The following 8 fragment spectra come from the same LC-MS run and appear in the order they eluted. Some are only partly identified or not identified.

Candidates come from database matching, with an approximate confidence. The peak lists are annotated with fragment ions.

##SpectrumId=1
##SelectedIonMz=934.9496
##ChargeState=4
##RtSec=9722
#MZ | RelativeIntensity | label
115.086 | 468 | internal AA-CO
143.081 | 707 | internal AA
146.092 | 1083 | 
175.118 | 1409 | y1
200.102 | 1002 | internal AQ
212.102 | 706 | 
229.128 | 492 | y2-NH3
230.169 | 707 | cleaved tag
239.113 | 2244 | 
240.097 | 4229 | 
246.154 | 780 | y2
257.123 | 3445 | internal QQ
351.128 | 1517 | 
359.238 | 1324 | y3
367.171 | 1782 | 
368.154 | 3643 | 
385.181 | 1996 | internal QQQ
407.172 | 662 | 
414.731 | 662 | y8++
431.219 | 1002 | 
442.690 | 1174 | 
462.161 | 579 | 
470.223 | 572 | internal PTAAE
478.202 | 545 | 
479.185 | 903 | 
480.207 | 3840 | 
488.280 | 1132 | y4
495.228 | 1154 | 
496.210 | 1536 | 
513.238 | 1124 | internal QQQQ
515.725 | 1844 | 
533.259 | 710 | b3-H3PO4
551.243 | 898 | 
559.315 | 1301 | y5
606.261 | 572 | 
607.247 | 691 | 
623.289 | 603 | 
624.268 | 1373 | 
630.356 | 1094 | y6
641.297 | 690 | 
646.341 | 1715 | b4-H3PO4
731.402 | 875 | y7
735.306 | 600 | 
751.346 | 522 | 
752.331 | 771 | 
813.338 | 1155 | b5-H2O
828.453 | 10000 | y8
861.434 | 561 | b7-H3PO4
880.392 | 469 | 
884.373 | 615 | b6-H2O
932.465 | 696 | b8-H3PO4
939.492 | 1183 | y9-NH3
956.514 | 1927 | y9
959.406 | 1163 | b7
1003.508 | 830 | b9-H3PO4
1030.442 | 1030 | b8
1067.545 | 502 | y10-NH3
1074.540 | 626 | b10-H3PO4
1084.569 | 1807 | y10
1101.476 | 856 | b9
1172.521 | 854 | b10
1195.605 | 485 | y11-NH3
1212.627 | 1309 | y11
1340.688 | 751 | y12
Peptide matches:
  [TMT6plex]-SM[Oxidation]S[Phospho]LSAGAAAAQQQQQQQQQQQQQPTAAELAR isolated at M+1 (0.75)
  [TMT6plex]-S[Phospho]M[Oxidation]SLSAGAAAAQQQQQQQQQQQQQPTAAELAR isolated at M+1 (0.20)

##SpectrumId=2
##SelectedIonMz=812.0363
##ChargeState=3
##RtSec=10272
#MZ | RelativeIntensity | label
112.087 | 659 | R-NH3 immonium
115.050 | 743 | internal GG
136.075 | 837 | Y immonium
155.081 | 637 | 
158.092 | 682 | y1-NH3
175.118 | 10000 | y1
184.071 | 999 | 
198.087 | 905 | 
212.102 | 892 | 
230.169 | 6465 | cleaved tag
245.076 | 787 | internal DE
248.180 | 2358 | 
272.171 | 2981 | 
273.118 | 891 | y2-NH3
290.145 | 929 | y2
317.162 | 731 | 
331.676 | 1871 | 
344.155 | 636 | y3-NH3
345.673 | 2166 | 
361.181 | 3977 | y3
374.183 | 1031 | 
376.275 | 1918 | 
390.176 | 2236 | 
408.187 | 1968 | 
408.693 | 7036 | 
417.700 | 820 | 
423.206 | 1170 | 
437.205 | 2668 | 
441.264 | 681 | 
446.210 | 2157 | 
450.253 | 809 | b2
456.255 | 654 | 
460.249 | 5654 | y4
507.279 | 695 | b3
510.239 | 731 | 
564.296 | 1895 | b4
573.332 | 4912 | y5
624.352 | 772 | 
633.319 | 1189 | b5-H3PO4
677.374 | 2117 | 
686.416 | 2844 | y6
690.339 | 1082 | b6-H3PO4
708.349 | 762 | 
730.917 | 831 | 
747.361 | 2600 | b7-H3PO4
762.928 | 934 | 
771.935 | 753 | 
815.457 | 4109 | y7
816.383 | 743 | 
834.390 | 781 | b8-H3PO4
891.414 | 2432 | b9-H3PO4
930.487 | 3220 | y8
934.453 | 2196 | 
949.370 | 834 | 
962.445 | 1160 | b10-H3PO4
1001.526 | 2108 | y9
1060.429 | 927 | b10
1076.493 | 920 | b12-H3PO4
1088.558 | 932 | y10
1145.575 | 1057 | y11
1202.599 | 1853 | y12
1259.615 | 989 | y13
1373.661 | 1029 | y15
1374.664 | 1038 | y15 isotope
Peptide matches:
  [TMT6plex]-YGGGS[Phospho]GGSGAGGGGGSADEIIVADR isolated at M+1 (0.98)
Molecular formula: C93[13C]4H155N29[15N]O41P

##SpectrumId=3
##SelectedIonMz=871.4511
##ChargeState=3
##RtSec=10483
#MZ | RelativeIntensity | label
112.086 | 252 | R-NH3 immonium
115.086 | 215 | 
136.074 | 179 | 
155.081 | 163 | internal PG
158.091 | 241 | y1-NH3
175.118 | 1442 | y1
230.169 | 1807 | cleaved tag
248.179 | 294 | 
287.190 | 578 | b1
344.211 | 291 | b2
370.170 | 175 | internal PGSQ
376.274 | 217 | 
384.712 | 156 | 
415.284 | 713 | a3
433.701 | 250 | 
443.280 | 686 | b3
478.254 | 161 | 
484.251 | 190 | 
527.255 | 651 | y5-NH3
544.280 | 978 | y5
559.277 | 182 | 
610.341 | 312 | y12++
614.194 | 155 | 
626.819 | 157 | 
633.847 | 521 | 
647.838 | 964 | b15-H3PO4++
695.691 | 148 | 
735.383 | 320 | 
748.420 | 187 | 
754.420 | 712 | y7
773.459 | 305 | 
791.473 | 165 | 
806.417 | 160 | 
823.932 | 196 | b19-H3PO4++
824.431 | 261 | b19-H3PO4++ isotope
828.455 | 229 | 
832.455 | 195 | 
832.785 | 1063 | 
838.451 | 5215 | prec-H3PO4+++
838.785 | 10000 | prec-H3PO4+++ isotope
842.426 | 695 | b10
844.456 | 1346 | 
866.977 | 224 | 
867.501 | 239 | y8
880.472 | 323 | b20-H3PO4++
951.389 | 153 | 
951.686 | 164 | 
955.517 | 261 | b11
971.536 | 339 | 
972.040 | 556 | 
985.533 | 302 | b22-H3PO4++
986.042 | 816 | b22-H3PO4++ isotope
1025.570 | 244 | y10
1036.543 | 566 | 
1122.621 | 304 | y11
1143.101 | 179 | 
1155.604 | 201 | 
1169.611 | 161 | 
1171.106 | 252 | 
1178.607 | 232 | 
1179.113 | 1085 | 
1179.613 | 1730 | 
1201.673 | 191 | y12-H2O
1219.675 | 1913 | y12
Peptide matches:
  [TMT6plex]-GGVGGGGGGGLGGS[Phospho]RPPSALPLPGSQR isolated at M+1 (0.90)
Molecular formula: C104[13C]4H181N35[15N]O37P

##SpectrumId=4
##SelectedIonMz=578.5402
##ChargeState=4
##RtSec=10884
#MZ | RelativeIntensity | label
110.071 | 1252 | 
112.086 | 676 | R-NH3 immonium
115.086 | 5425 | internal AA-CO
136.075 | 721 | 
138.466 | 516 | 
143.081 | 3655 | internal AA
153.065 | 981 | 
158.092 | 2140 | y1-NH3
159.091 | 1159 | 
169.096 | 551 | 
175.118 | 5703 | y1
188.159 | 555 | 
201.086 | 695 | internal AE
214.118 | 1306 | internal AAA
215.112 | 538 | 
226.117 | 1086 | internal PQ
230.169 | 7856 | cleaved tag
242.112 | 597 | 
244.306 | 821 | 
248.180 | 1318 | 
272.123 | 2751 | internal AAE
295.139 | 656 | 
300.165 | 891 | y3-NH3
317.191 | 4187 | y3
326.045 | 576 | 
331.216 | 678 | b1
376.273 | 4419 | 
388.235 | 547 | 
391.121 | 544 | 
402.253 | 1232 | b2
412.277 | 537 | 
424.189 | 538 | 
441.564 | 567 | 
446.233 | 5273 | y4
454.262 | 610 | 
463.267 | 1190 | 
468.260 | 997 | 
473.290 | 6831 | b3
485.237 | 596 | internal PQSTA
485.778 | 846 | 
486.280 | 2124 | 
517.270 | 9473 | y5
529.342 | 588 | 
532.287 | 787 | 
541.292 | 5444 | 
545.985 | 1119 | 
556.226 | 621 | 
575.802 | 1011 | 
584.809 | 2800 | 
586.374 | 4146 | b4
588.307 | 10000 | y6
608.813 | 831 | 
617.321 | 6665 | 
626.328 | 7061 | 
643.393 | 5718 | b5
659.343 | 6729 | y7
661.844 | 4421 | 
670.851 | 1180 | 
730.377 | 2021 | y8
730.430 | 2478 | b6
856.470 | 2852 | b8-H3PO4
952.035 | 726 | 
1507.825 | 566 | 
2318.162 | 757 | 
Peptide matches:
  [TMT6plex]-TAALGSGS[Phospho]PQSTAAAAAAAEAAR isolated at M+1 (0.95)
Molecular formula: C89[13C]4H158N28[15N]O37P

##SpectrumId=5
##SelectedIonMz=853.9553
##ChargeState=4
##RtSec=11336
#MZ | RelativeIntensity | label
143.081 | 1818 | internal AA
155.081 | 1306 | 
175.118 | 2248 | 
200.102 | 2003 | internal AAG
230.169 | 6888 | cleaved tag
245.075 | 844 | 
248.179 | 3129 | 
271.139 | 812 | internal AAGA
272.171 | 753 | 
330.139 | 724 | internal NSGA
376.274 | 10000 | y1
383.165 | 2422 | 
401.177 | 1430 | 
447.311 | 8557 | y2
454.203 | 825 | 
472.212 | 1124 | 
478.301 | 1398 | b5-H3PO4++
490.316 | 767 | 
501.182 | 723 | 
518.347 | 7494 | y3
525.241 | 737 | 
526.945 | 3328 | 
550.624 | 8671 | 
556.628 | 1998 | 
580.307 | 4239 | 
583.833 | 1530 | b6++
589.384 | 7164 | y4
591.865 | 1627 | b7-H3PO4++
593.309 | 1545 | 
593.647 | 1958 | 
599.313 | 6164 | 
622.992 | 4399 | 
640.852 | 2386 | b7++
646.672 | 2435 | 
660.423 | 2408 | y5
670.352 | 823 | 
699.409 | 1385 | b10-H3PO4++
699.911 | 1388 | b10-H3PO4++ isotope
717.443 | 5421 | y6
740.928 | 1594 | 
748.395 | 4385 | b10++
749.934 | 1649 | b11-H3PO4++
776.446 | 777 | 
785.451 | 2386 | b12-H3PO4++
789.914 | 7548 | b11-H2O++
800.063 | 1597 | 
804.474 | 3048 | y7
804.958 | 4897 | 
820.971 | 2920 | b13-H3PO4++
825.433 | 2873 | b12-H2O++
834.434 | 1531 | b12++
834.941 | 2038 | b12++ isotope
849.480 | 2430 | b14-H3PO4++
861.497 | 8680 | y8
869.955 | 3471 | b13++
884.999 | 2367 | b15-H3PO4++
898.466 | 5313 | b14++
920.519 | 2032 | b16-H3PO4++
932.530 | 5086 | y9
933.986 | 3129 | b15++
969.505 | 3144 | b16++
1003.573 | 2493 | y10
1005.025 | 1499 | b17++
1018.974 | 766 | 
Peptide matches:
  [TMT6plex]-K[TMT6plex]AES[Phospho]VLNSGATAAGAAAASGGGAAAGSGAAAAK[TMT6plex] isolated at M+1 (0.99)
Molecular formula: C131[13C]12H243N39[15N]3O51P

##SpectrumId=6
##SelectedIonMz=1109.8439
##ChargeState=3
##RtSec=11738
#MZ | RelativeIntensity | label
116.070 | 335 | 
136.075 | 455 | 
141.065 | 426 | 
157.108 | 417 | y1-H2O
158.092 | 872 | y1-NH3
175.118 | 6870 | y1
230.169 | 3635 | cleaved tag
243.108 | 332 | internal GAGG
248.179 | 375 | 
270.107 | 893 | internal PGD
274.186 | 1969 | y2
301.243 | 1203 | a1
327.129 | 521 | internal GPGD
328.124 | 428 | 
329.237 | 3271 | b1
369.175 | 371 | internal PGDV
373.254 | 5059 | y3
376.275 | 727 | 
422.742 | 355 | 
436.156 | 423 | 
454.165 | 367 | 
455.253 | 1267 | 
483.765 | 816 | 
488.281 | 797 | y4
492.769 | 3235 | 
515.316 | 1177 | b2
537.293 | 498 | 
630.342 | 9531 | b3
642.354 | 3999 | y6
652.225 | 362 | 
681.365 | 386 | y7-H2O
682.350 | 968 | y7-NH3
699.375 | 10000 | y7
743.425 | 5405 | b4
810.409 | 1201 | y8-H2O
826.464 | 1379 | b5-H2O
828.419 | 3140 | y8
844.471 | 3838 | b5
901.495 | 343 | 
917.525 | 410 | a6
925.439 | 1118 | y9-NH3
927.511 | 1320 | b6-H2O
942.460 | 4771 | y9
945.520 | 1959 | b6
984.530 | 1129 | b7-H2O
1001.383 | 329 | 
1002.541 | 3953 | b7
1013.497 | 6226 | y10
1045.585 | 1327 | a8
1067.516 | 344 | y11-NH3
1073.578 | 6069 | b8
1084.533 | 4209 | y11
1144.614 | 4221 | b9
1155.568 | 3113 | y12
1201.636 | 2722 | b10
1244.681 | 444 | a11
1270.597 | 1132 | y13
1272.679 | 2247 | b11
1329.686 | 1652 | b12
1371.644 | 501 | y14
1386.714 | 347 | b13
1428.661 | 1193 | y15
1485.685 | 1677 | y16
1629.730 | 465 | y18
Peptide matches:
  [TMT6plex]-VWDLTTGAAGAGGS[Phospho]GSGSGGTDAAANEGPGDVVR isolated at M+1 (0.45)
  [TMT6plex]-VWDLTTGAAGAGGSGS[Phospho]GSGGTDAAANEGPGDVVR isolated at M+1 (0.40)
  [TMT6plex]-VWDLTTGAAGAGGSGSGS[Phospho]GGTDAAANEGPGDVVR isolated at M+1 (0.10)

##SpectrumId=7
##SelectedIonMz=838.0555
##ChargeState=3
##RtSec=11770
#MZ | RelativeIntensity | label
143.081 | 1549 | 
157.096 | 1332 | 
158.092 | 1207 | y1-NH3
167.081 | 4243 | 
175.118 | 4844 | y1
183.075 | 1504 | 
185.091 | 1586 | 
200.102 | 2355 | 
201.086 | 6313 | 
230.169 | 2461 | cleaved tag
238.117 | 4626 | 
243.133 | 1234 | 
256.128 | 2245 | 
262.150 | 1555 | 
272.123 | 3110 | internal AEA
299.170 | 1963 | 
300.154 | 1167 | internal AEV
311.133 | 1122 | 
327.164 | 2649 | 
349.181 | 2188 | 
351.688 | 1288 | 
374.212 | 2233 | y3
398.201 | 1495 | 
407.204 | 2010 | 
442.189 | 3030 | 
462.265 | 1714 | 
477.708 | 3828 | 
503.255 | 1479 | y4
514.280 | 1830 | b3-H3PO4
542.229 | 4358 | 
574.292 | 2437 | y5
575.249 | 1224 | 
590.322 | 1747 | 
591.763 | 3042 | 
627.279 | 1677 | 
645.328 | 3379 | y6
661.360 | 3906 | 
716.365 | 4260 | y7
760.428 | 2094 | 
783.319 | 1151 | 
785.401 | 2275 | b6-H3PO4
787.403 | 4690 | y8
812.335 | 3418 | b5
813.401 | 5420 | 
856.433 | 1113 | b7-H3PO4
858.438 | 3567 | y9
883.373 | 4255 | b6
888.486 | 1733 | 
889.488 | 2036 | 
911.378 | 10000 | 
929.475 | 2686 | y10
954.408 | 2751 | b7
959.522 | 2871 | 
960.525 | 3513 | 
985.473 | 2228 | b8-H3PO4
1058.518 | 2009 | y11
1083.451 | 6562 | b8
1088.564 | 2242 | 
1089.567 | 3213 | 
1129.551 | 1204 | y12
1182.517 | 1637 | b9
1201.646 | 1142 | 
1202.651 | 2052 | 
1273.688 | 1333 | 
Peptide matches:
  [TMT6plex]-QS[Phospho]SAEAAEVAEAEAAAAAAEAQR isolated at M+1 (0.55)
  [TMT6plex]-QSS[Phospho]AEAAEVAEAEAAAAAAEAQR isolated at M+1 (0.40)

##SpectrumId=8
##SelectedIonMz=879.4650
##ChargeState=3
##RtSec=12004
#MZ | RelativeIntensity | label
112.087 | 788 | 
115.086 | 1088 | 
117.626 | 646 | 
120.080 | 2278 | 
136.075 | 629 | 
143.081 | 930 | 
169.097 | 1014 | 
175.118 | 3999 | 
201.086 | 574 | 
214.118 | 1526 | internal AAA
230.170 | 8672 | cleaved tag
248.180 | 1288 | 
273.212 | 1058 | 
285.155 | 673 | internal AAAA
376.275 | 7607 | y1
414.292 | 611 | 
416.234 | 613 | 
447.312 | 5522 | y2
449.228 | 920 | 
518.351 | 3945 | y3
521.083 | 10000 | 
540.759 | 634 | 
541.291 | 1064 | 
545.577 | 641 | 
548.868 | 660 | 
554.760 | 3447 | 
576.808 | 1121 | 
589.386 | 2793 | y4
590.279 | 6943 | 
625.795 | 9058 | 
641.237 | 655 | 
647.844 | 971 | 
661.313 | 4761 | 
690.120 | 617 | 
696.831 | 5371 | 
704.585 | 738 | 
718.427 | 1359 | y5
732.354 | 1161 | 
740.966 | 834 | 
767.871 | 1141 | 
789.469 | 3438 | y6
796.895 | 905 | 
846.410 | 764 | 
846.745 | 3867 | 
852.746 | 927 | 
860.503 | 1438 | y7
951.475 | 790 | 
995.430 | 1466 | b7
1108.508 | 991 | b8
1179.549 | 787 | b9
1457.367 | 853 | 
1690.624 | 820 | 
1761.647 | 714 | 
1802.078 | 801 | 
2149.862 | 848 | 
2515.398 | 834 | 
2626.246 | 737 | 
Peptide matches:
  [TMT6plex]-VGPS[Phospho]ESEIAAAAAAAAVAAEAAAK[TMT6plex] isolated at M+1 (0.60)
  [TMT6plex]-VGPSES[Phospho]EIAAAAAAAAVAAEAAAK[TMT6plex] isolated at M+1 (0.30)

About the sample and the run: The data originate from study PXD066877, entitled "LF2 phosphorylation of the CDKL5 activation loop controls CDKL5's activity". The sample was taken from Chlamydomonas reinhardtii. The study asks how the kinase CDKL5 (LF5) is activated by LF2 and how its loss changes cilia in Chlamydomonas. Purified flagella from wild type and lf5 mutant cells, along with CDKL5 mutant and rescued strains, were compared by TMT-labelled proteomics and phosphoproteomics. Each run holds a TMT mix of several strains. Sample conditions: method: TMT 6-plex, Q Exactive Plus. The protease used was trypsin. For these spectra the fragmentation method was HCD.